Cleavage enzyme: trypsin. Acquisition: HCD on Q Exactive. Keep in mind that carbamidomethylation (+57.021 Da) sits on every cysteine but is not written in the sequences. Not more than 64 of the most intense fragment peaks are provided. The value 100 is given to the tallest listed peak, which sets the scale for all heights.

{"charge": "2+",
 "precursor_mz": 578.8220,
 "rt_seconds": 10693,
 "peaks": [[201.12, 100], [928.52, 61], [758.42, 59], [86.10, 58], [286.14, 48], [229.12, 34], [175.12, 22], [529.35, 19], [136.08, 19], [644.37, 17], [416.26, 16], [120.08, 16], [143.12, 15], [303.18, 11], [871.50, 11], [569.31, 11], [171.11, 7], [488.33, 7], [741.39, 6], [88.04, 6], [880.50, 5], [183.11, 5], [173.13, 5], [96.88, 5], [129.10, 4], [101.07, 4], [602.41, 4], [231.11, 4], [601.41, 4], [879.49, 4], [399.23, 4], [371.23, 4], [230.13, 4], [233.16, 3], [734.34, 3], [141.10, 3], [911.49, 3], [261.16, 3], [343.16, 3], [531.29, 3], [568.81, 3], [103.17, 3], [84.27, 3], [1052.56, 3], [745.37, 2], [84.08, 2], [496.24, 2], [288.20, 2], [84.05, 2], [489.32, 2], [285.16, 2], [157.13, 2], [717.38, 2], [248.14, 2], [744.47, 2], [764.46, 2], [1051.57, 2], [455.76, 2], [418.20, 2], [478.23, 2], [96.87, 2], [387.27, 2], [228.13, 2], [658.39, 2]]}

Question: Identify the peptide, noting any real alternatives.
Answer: DLGLNDLLQR (prob. 0.99)

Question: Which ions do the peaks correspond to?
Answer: 201.12 (a2), 928.52 (y8), 758.42 (y6), 86.10 (Imm-L/I), 286.14 (b3), 229.12 (b2), 175.12 (y1), 529.35 (y4), 644.37 (y5), 416.26 (y3), 143.12 (internal LG-CO), 303.18 (y2), 871.50 (y7), 171.11 (internal LG), 88.04 (a1), 101.07 (Imm-Q), 911.49 (y8-NH3), 343.16 (internal LND), 496.24 (b5-NH3), 84.05 (Imm-Q-NH3), 285.16 (internal GLN), 455.76 (y8-H2O 2+), 228.13 (internal LN)

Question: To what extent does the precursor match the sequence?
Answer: Using the theoretical m/z of 578.8197, one obtains an error of +4.0 ppm.

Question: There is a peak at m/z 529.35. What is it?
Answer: The annotation at m/z 529.35 is y4, which stands for the last 4 residues (LLQR), charge 1+.